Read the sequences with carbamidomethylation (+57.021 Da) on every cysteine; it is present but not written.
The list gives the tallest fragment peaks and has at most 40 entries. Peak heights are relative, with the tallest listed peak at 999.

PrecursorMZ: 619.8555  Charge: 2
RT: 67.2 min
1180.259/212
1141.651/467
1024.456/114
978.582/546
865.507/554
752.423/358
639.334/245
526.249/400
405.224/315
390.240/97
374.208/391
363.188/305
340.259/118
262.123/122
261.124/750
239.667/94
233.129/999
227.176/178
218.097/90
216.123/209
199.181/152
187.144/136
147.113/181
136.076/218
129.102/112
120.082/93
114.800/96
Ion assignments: 147.11 = y1, 363.19 = y3, 526.25 = y4, 639.33 = y5, 752.42 = y6, 865.51 = y7, 978.58 = y8, 1141.65 = y9, 261.12 = b2, 374.21 = b3, 129.10 = y1-H2O, 233.13 = a2, 199.18 = int(LL-CO), 227.18 = int(LL), 340.26 = int(LLL), 390.24 = int(YLL), 136.08 = immonium Y
ID: PYLLLIYSEK
ID confidence: 99%
PTMs: none
Monoisotopic mass: 1237.6958 Da
Backbone bonds with an ion: 8 of 9
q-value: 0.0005
Observed mass: 1237.696 Da
Stretches of unproven order: S8-E9

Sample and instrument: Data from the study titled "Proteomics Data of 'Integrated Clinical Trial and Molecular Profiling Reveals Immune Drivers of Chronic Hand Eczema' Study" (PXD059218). The sample derives from Homo sapiens. The sample: material: skin. Proteolysis was carried out with trypsin. Peptides were fragmented with HCD and the spectra were recorded on Orbitrap Exploris 480.